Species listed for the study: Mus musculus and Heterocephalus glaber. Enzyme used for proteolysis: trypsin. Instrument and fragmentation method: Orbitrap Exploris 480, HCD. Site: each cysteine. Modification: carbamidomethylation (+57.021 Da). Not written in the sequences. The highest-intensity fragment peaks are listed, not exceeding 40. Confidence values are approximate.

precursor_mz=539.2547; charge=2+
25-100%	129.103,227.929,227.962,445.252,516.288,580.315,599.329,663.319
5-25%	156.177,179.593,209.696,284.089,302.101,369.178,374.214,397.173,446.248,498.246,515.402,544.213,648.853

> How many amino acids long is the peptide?
The peptide is 10 residues long.

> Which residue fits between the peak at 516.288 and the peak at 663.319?
A residue mass of 147.035, that of methionine (M) with oxidation, matches the observed gap of 147.031.

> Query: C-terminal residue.
Arginine, i.e. R.

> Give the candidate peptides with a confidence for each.
EGDLM[Oxidation]AAQAR, 0.99

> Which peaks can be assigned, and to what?
b(3)-18	284.089
b(3)	302.101
y(3)	374.214
b(4)-18	397.173
y(4)	445.252
y(5)	516.288
b(5)-18	544.213
y(6)-64	599.329
y(6)	663.319